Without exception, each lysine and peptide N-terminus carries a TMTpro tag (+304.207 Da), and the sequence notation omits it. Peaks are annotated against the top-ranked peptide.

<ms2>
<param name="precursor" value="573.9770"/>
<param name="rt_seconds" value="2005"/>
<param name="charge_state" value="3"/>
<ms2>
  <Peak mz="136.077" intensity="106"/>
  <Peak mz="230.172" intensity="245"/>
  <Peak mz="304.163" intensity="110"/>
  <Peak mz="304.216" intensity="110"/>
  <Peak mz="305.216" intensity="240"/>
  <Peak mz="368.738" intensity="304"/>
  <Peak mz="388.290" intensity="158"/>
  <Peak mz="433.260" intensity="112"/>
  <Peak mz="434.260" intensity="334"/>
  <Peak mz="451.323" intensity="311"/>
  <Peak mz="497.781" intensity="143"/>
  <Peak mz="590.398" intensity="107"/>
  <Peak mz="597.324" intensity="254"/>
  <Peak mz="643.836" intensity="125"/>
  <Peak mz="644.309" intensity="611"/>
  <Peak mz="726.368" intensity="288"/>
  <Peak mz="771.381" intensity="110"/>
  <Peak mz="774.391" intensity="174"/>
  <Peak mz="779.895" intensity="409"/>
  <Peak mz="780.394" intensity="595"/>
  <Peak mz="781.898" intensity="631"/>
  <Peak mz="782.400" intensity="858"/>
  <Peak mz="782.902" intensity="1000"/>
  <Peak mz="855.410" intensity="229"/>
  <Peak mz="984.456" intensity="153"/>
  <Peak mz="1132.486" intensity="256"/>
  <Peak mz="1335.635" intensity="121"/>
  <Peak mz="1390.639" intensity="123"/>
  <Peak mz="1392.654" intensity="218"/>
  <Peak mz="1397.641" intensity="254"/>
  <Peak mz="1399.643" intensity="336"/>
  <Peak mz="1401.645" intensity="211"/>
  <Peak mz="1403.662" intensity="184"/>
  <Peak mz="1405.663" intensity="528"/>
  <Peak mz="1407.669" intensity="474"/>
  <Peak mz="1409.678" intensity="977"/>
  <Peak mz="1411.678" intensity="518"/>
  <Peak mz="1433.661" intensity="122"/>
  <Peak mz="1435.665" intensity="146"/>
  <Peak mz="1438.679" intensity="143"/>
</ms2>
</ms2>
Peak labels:
m/z 451.323: y1 +K
m/z 304.216: y2^2 +R
m/z 368.738: y3^2 +E
m/z 433.260: y4^2 +E
m/z 497.781: y5^2 +E
m/z 643.836: y7^2 +YE
m/z 434.260: b1 +E
m/z 597.324: b2 +Y
m/z 726.368: b3 +E
m/z 855.410: b4 +E
m/z 984.456: b5 +E
m/z 590.398: y2-17
m/z 136.077: immonium Y
m/z 305.216: whole tag
Possible sequences:
  EYEEEERK 99%
Modified residues: only the fixed ones
Precursor mass error: +6.9 ppm
Intensity explained: 23%
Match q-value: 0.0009
Protein: Hsp90 co-chaperone Cdc37 (Cdc37, Q61081)
Location: 278-285
Precursor neutral mass: 1718.909 Da
Stretches of unproven order: none

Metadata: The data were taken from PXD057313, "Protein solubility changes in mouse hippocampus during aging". Sample source (organism): Mus musculus. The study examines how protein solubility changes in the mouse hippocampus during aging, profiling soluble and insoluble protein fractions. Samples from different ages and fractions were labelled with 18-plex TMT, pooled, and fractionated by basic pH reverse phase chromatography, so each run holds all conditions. Recorded for this sample: run type: fraction series; material: hippocampus; fraction: 12. For digestion, trypsin was used. Instrument used: Orbitrap Exploris 480. Fragmentation used: HCD.